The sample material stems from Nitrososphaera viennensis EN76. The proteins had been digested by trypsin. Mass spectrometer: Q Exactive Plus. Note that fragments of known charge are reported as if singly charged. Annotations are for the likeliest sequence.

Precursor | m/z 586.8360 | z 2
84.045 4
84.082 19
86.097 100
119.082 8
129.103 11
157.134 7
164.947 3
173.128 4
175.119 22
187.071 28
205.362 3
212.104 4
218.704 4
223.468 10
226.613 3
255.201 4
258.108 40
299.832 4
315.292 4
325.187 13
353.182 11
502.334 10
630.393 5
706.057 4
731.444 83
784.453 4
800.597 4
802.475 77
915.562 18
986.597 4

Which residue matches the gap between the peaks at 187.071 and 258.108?
Gap of 71.037 observed, consistent with residue mass 71.037 for alanine (A).

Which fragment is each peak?
84.045  immonium E-H2O
86.097  immonium L/I
175.119  y1+
187.071  b2+
258.108  b3+
353.182  b4-H2O+
502.334  y4+
630.393  y5+
731.444  y6+
802.475  y7+
915.562  y8+
986.597  y9+

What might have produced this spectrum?
EGALATQTLLR
Estimated probability: 99%
Also possible: none

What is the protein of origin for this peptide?
Putative agmatinase (NVIE_016870, A0A060HS16), residues 253 to 263.

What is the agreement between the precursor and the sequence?
m/z calculated: 586.8353. Resulting error: +1.2 ppm.